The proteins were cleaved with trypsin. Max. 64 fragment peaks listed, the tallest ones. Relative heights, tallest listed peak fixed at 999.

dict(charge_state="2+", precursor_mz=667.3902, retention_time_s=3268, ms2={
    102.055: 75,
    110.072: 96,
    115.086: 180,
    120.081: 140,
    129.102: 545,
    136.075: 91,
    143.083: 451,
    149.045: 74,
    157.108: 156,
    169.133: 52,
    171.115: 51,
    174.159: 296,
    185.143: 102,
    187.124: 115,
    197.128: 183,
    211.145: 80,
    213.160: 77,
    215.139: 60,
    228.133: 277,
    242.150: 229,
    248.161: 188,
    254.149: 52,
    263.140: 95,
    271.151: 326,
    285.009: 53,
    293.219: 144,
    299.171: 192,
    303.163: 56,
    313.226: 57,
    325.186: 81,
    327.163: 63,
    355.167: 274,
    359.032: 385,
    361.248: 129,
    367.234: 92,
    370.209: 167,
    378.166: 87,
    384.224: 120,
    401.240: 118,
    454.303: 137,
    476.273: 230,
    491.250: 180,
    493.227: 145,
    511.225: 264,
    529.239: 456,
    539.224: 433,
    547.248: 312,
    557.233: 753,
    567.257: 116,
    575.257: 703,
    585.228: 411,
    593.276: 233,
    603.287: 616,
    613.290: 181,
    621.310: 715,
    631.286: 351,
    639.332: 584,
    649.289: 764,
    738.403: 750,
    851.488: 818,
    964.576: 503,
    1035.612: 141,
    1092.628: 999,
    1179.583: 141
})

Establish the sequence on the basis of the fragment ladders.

With m/z 667.3902 and charge 2+, the precursor has a neutral mass of 1332.766 Da.

y series, reading in from the C-terminus, initial value water plus a proton (19.018):
y2 248.161: +229.143 = a gap (could be K + T, in either order)
y3 361.248: +113.087 = L/I
y4 476.273: +115.025 = D
y5 639.332: +163.059 = Y
y6 738.403: +99.071 = V
y7 851.488: +113.085 = L/I
y8 964.576: +113.088 = L/I
y9 1035.612: +71.036 = A
y10 1092.628: +57.016 = G
How far from the last y ion to MH+? 241.15 = a gap (could be L/I + Q, in either order)

b ladder, starting at 1.007 for a proton, read from the N-terminus:
b2 143.083: +142.076 = perhaps A + A
b3 242.150: +99.067 = V
b4 299.171: +57.021 = G
b5 370.209: +71.038 = A

From these steps alone: (142.076 Da)VGALLVYDL(229.143 Da). Mass does not tell L from I, so L stands for either.

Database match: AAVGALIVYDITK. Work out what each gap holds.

142.076 = AA (calculated 142.074)
229.143 = TK (calculated 229.143)
The whole peptide comes to 1332.765 Da, against 1332.766 measured.

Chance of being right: 0.99
What each peak is: a2 = 115.086, y1-H2O = 129.102, immonium Y = 136.075, b2 = 143.083, internal-AVG = 228.133, b3 = 242.150, y2 = 248.161, b4 = 299.171, y3 = 361.248, b5 = 370.209, internal-VYD = 378.166, y4 = 476.273, internal-IVYD = 491.250, internal-YDIT = 493.227, y5 = 639.332, y6 = 738.403, y7 = 851.488, y8 = 964.576, y9 = 1035.612, y10 = 1092.628